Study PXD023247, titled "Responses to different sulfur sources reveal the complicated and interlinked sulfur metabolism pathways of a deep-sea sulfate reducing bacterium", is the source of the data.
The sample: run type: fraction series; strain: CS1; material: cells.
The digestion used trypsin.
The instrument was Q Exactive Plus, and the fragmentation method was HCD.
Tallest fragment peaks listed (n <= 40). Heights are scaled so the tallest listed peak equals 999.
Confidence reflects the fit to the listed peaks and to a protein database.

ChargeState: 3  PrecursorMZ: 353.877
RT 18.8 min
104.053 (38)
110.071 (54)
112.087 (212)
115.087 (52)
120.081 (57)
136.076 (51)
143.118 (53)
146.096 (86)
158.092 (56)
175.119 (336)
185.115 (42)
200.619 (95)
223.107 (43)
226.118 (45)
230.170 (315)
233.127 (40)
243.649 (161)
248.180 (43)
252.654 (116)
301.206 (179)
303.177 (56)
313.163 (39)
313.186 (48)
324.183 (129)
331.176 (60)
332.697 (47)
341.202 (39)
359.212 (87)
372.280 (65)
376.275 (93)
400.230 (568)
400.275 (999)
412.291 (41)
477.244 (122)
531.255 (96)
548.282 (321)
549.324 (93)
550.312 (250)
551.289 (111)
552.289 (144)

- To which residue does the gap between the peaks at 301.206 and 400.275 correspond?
  Here the gap is 99.069, a match for valine (V) with its residue mass of 99.068.

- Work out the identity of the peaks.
  y1+ +R (175.119) | y2+ +Q (303.177) | y3+ +P (400.230) | y3++ (200.619) | b1+ +[TMT6plex]-A (301.206) | b2+ +V (400.275) | y1-NH3+ (158.092) | a2+ (372.280) | internal PQ (226.118) | imm. R-NH3 (112.087) | imm. Y (136.076) | intact tag (230.170)

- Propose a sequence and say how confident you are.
  [TMT6plex]-AVPYPQR
Est. probability: 0.98

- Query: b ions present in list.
  b1 and b2.

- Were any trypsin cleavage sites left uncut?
  Missed cleavages: none.